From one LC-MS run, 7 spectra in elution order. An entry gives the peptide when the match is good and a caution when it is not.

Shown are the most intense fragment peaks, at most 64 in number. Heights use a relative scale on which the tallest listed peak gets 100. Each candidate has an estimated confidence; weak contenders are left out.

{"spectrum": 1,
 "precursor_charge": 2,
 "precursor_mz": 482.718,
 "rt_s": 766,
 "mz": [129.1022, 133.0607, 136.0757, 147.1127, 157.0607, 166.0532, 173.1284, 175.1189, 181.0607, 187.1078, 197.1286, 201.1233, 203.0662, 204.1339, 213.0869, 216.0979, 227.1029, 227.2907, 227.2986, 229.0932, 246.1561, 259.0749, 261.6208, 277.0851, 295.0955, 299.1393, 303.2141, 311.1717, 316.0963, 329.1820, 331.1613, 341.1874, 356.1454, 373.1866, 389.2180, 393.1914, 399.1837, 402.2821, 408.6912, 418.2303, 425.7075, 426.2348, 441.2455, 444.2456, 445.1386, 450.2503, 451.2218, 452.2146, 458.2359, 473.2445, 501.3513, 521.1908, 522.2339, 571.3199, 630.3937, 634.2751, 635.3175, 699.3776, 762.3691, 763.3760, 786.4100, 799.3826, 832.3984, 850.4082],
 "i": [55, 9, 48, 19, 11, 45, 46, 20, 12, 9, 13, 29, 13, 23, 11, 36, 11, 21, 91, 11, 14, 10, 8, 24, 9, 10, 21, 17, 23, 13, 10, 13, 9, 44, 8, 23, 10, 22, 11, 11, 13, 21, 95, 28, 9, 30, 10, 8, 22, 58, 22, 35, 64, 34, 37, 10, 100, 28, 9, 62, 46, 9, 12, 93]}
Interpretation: SDKLPEEM[Oxidation]
Confidence: more likely than not
Competing matches: none
Measured neutral mass: 963.421 Da
Ion assignments: 166.05 y1 | 203.07 b2 | 277.09 y2-H2O | 295.10 y2 | 331.16 b3 | 426.23 b4-H2O | 444.25 b4 | 521.19 y4 | 634.28 y5 | 762.37 y6 | 799.38 b7

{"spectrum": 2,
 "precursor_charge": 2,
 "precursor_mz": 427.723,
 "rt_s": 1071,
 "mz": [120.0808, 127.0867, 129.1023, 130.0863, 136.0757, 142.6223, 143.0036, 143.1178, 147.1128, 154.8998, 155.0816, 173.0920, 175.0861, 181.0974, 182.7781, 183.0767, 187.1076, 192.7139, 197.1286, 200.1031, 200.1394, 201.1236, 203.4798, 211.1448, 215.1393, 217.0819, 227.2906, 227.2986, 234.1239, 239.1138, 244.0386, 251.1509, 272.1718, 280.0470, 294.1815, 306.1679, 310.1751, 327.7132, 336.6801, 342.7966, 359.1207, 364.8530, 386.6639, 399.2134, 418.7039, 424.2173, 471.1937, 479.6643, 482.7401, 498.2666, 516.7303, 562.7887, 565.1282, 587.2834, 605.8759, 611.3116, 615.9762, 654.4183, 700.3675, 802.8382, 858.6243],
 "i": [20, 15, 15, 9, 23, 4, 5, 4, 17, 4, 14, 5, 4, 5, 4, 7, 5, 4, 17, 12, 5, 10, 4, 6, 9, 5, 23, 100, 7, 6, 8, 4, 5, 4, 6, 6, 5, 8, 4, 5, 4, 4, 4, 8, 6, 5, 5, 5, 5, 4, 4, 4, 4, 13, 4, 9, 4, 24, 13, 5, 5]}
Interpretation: GPIYNYK
Confidence: almost certain
Competing matches: none
PTMs: none | Calculated monoisotopic mass: 853.4334 Da | Matched intensity: 24% | Measured neutral mass: 853.431 Da
Ion assignments: 127.09 a2 | 129.10 y1-H2O | 130.09 y1-NH3 | 136.08 imm(Y) | 147.11 y1 | 155.08 b2 | 310.18 y2 | 399.21 y6++ | 424.22 y3 | 587.28 y4 | 700.37 y5

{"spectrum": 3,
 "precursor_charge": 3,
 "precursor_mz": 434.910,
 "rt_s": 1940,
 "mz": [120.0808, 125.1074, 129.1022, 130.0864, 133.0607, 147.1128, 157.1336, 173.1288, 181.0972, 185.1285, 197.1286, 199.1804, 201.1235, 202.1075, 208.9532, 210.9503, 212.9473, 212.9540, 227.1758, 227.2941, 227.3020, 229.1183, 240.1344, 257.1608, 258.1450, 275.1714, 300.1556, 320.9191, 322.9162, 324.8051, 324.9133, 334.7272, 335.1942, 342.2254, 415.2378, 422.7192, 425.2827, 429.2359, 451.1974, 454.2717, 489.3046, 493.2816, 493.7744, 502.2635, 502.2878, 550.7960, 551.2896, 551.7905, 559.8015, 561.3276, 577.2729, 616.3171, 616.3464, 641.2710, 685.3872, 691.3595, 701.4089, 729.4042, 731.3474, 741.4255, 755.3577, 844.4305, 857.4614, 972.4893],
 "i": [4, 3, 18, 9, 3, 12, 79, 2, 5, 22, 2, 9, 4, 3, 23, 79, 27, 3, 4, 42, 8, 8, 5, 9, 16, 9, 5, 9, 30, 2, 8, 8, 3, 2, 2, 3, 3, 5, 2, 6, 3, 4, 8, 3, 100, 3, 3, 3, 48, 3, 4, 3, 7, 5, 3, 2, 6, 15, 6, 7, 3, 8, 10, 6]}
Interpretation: ALDPARW[Trp->Kynurenin]TIQK
Confidence: highly likely
Competing matches: none
PTMs: oxidation to kynurenine on W7 | Calculated monoisotopic mass: 1301.7092 Da | Matched intensity: 52% | Measured neutral mass: 1301.708 Da
Ion assignments: 129.10 y1-H2O | 130.09 y1-NH3 | 147.11 y1 | 157.13 a2 | 185.13 b2 | 201.12 int LD-CO | 229.12 int LD | 257.16 y2-H2O | 258.15 y2-NH3 | 275.17 y2 | 300.16 b3 | 335.19 y8+++ | 429.24 precursor-NH3+++ | 489.30 y4 | 493.28 y8-H2O++ | 493.77 y8-NH3++ | 502.29 y8++ | 550.80 y9-H2O++ | 551.29 y9-NH3++ | 551.79 y9-NH3++ iso1 | 559.80 y9++ | 616.32 int PARW[Trp->Kynurenin]T | 616.35 y10++ | 729.40 int PARW[Trp->Kynurenin]TI

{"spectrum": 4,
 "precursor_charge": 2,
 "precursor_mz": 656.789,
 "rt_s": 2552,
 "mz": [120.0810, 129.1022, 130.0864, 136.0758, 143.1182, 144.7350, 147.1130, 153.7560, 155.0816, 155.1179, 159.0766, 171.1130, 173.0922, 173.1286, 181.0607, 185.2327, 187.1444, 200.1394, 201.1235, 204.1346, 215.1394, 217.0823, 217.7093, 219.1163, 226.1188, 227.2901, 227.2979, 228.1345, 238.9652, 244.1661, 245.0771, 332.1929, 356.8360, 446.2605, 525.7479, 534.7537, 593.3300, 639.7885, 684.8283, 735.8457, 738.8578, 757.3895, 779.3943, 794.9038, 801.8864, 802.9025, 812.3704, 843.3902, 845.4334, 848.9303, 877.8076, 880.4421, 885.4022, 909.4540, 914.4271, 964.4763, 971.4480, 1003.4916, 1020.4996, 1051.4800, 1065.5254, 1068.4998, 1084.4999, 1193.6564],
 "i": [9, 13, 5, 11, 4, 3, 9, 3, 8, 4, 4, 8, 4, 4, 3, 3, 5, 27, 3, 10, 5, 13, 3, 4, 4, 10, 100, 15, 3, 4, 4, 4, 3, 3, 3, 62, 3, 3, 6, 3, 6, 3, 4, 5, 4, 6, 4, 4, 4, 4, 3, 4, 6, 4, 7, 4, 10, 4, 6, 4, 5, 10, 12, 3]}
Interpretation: DEPGAW[Trp->Kynurenin]EETFK
Confidence: highly likely
Competing matches: none
PTMs: oxidation to kynurenine on W6 | Calculated monoisotopic mass: 1311.5619 Da | Matched intensity: 30% | Measured neutral mass: 1311.563 Da
Ion assignments: 120.08 imm(F) | 129.10 y1-H2O | 130.09 y1-NH3 | 147.11 y1 | 217.08 a2 | 226.12 int PGA | 245.08 b2 | 525.75 y9-H2O++ | 534.75 y9++ | 843.39 y6 | 914.43 y7 | 971.45 y8 | 1051.48 y9-NH3 | 1068.50 y9

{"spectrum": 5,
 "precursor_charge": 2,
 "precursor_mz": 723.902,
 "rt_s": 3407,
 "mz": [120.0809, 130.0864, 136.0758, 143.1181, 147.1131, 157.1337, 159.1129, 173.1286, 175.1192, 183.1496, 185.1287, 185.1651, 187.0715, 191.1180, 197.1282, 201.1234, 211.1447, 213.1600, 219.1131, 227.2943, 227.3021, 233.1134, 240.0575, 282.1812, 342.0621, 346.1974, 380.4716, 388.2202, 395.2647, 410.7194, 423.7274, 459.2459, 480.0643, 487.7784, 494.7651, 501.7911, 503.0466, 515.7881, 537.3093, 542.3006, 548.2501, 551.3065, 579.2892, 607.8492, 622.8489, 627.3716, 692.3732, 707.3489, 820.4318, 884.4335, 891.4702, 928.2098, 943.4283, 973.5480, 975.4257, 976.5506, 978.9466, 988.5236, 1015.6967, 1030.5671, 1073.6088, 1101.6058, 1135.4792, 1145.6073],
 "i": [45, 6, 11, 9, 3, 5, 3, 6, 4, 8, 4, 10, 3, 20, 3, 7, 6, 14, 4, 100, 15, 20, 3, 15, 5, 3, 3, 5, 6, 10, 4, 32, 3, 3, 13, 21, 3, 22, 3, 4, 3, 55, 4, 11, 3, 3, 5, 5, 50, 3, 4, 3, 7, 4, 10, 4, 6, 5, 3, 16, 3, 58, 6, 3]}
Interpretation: LAAGHELQPLAIVD
Confidence: almost certain
Competing matches: none
PTMs: none | Calculated monoisotopic mass: 1445.7878 Da | Matched intensity: 49% | Measured neutral mass: 1445.789 Da
Ion assignments: 157.13 a2 | 183.15 int PL-CO | 185.13 b2 | 185.17 int IV-CO | 211.14 int PL | 213.16 int IV | 233.11 y2 | 282.18 int PLA | 346.20 y3 | 395.26 int PLAI | 410.72 b8++ | 459.25 b9++ | 515.79 b10++ | 542.30 b11-H2O++ | 551.31 b11++ | 579.29 b6 | 607.85 b12++ | 627.37 y6 | 692.37 b7 | 820.43 b8 | 1030.57 b10 | 1073.61 a11 | 1101.61 b11

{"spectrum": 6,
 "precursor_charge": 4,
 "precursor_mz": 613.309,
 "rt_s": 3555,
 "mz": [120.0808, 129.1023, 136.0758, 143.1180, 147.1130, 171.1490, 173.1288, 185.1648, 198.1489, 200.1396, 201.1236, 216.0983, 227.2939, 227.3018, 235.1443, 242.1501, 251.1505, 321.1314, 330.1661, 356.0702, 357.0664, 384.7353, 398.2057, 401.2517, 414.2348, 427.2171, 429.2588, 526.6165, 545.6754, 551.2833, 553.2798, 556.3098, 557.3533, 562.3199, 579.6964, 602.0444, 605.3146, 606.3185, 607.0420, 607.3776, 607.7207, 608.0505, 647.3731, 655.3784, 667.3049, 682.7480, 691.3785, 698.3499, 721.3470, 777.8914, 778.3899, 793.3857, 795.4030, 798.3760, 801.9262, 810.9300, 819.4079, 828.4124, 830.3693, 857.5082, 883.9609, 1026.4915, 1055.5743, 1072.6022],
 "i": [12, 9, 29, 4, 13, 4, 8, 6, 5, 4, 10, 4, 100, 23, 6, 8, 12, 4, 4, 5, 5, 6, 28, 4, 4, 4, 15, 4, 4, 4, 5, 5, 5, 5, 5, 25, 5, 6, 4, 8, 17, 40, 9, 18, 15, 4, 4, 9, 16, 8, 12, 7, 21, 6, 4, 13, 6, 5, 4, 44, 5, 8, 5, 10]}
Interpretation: LHEATDYPW[Trp->Kynurenin]RPALTPFEFQK
Confidence: less likely
Competing matches: none
Measured neutral mass: 2449.207 Da
Ion assignments: 120.08 imm(F) | 129.10 y1-H2O | 136.08 imm(Y) | 147.11 y1 | 251.15 b2 | 398.21 y6++ | 551.28 y4 | 667.30 b6 | 698.35 y5 | 721.35 b12++ | 777.89 b13++ | 778.39 b13++ iso1 | 795.40 y6 | 801.93 y13-H2O++ | 810.93 y13++ | 819.41 b14-H2O++ | 828.41 b14++ | 830.37 b7

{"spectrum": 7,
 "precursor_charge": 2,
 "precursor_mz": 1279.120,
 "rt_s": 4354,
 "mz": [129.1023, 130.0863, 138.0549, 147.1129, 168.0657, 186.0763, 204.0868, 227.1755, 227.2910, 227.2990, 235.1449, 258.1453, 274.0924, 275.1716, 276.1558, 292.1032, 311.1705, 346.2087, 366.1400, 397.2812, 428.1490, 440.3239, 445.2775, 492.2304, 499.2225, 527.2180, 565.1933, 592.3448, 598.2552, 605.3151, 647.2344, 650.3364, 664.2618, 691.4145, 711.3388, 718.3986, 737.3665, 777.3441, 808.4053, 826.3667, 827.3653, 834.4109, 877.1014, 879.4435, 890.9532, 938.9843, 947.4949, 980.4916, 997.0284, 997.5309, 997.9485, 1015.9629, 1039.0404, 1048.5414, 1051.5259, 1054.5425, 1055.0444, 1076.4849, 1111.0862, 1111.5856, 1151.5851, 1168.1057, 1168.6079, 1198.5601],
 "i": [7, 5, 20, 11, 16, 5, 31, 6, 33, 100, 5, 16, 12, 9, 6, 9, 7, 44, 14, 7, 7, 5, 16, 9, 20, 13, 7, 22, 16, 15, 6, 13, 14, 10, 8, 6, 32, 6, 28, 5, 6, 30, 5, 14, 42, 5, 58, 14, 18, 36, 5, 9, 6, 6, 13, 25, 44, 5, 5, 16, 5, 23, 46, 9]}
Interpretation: AC[Trioxidation]NLDVILGFDGSRDQNVFVAQK
Confidence: highly likely
Competing matches: none
PTMs: trioxidation on C2 | Calculated monoisotopic mass: 2556.2279 Da | Matched intensity: 48% | Measured neutral mass: 2556.225 Da
Ion assignments: 129.10 y1-H2O | 130.09 y1-NH3 | 147.11 y1 | 258.15 y2-NH3 | 275.17 y2 | 346.21 y3 | 445.28 y4 | 565.19 b5 | 592.34 y5 | 647.23 b6-NH3 | 664.26 b6 | 691.41 y6 | 777.34 b7 | 834.41 y15++ | 890.95 y16++ | 938.98 y17-NH3++ | 947.49 y17++ | 997.03 y18++ | 997.53 y18++ iso1 | 1048.54 y9 | 1054.54 y19++ | 1055.04 y19++ iso1 | 1111.09 y20++ | 1168.11 y21++ | 1168.61 y21++ iso1

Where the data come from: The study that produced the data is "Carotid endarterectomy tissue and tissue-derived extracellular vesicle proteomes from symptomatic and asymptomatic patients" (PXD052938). The sample was taken from Homo sapiens. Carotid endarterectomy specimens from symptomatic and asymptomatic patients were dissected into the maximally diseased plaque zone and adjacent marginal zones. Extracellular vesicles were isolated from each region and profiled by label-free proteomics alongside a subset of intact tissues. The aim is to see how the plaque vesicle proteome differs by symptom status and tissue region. The digesting enzyme was trypsin. The measurements used Orbitrap Exploris 480 as the mass spectrometer and HCD for fragmentation.